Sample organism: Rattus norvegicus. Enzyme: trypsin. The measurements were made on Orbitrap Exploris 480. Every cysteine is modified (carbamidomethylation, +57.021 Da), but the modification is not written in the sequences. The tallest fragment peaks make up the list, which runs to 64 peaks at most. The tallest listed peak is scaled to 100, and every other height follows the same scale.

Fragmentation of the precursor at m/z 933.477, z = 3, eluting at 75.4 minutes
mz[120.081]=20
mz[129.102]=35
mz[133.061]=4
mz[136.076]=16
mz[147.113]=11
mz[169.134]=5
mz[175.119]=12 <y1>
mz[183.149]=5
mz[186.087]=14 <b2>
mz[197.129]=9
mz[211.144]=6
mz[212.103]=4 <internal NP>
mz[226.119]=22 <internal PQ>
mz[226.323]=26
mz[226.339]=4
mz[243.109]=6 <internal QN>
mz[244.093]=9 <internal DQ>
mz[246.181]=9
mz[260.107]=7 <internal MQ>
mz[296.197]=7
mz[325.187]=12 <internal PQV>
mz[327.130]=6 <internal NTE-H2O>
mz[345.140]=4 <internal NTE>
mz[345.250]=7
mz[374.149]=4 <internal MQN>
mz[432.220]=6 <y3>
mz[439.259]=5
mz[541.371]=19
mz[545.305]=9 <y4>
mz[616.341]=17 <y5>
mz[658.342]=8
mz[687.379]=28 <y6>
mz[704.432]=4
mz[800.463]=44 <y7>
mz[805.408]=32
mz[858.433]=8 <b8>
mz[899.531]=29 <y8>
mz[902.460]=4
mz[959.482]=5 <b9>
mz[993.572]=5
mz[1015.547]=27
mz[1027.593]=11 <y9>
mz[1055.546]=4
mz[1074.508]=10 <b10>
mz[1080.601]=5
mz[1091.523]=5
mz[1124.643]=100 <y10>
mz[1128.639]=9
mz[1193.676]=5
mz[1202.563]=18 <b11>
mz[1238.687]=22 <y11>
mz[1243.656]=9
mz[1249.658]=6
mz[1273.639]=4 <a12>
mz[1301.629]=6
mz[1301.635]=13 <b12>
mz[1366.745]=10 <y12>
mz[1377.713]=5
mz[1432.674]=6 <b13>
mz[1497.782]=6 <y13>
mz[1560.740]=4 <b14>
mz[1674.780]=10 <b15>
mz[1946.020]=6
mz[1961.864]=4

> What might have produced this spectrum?
NASNTEKLTDQVMQNPQVLAALQER
Confidence: confident, 99%
Probable second peptide in the scan: KLGTEEFPLIDQTFYPNHKEM(ox)LSSTTYPVVVK [z=4] - y1 147.113, y2 246.181, y3 345.250, y5 541.371, b6 658.342, y6 704.432, b7 805.408, b8 902.460, b9 1015.547, y10 1080.601, y11 1193.676, b11 1243.656